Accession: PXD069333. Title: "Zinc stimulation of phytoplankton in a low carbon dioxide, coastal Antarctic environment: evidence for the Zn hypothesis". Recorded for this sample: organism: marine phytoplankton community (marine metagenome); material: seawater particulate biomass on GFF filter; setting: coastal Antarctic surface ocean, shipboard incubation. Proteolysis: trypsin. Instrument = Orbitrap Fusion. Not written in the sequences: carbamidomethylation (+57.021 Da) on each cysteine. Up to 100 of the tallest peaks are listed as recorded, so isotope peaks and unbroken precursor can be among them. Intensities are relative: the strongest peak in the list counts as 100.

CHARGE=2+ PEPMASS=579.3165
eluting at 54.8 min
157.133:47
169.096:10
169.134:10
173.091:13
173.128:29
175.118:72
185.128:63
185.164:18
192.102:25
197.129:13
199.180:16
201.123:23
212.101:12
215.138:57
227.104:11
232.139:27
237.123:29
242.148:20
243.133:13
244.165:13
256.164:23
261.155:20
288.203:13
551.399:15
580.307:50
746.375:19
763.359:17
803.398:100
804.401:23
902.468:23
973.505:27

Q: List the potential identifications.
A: IAAVGGQITDGR (almost certain, 99%)

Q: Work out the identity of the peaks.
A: 157.133 a2; 175.118 y1; 185.128 b2; 197.129 int. IT-H2O; 215.138 int. IT; 232.139 y2; 242.148 int. QI; 256.164 b3; 746.375 y7; 803.398 y8; 804.401 y8 M+1; 902.468 y9; 973.505 y10

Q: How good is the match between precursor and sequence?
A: The deviation from the calculated m/z of 579.3173 is -1.4 ppm.

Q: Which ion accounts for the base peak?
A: Ion: y8. m/z: 803.398. Corresponds to the last 8 residues (GGQITDGR), charge 1+.